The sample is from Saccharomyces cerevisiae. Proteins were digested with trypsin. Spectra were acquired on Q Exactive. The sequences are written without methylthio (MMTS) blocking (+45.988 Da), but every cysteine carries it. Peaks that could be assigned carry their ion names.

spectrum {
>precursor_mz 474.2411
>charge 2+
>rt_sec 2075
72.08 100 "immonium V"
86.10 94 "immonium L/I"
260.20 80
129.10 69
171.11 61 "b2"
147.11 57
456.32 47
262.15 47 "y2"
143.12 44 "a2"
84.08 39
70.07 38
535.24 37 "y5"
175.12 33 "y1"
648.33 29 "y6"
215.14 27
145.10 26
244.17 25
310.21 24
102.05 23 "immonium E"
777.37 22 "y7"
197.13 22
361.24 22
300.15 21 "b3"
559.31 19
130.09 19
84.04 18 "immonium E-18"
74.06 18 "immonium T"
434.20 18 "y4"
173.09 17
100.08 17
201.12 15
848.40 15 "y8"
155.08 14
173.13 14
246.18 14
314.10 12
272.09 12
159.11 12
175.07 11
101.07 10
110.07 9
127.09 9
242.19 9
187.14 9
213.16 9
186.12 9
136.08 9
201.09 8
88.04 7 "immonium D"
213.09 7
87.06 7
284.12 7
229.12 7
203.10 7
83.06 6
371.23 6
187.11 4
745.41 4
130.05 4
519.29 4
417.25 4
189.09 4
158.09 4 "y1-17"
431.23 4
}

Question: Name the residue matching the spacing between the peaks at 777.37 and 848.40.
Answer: The spacing of 71.03 matches alanine (A), whose residue mass is 71.04.

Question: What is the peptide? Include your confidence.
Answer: VAELTGDSR
ID confidence: firm, 99%
Lower-ranked matches: nothing close

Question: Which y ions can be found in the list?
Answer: y1, y2, y4, y5, y6, y7 and y8.

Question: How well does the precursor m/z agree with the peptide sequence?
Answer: Referenced to the computed m/z of 474.2433, the error is -4.6 ppm.